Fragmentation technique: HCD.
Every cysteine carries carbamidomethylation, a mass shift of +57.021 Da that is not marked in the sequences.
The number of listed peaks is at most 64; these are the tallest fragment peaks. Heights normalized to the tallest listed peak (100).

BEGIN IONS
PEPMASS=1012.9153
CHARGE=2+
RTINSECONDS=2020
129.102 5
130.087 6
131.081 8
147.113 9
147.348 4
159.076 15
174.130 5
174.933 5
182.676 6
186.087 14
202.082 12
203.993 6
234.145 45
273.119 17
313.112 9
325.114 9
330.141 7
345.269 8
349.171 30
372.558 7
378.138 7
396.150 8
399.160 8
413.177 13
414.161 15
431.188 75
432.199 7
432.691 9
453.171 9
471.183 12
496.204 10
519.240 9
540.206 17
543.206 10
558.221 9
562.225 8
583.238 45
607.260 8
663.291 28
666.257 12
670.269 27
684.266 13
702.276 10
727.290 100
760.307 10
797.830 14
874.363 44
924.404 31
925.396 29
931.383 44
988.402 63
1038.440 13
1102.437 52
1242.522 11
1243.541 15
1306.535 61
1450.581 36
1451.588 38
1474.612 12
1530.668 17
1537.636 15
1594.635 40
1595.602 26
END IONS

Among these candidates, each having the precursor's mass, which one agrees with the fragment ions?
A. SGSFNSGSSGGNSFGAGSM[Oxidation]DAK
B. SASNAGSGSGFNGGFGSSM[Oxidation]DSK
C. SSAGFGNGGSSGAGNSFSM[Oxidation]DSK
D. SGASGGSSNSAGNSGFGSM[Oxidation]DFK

Option B, SASNAGSGSGFNGGFGSSM[Oxidation]DSK.

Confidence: 0.99
Matched peaks: 147.113 y1; 234.145 y2; 349.171 y3; 496.204 y4; 583.238 y5; 670.269 y6; 727.290 y7; 874.363 y8; 931.383 y9; 988.402 y10; 1102.437 y11; 1306.535 y13; 1450.581 y15; 1594.635 y17; 797.830 y17++; 159.076 b2; 431.188 b5; 129.102 y1-H2O; 130.087 y1-NH3; 519.240 y5-CH4SO; 663.291 y7-CH4SO; 924.404 y10-CH4SO; 1038.440 y11-CH4SO; 760.307 y16-H2O++; 413.177 b5-H2O; 414.161 b5-NH3; 471.183 b6-NH3; 131.081 a2; 186.087 NA internal; 202.082 SN internal; 273.119 ASN internal; 330.141 SNAG internal; 1451.588 y15 isotope